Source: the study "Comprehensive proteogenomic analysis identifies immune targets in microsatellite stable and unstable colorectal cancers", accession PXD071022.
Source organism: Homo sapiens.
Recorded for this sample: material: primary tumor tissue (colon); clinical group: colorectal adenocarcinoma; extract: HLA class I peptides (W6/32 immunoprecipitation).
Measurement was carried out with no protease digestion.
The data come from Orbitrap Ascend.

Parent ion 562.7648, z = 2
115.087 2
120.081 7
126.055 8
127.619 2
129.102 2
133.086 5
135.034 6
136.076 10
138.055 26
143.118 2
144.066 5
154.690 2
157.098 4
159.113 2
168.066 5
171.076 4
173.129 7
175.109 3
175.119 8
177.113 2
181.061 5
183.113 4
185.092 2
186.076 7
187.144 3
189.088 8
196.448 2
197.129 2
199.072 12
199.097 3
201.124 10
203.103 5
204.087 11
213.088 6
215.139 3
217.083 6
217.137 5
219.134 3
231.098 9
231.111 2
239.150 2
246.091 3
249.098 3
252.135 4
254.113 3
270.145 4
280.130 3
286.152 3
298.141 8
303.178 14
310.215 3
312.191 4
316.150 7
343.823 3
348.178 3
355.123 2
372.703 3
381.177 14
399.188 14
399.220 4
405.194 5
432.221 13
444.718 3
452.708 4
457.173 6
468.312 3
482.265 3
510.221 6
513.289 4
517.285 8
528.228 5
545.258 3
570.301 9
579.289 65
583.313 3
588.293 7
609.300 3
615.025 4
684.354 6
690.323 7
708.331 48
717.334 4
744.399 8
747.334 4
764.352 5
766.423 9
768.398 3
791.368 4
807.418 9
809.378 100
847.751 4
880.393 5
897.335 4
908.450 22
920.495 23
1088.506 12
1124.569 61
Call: ESVTEFEQR [very high, 99%]
PTMs: none
Monoisotopic mass: 1123.5146 Da
Matched intensity: 49%
Cleavages seen: 7 of 8
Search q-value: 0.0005
From protein: Nuclear pore complex protein Nup107 (NUP107, P57740)
Neutral mass: 1123.515 Da
Fragment assignments: 809.378 y6, 579.289 y4, 708.331 y5, 908.450 y7, 303.178 y2, 399.188 b4-H2O, 432.221 y3, 199.072 b2-H2O, 201.124 int(VT), 231.098 int(TE), 298.141 b3-H2O, 189.088 a2, 175.119 y1, 316.150 b3, 120.081 imm F, 690.323 y5-H2O, 173.129 int(VT-CO), 213.088 int(TE-H2O), 217.083 b2, 528.228 b5-H2O, 405.194 y6^2, 203.103 int(TE-CO), 183.113 int(VT-H2O), 791.368 y6-H2O, 286.152 y2-NH3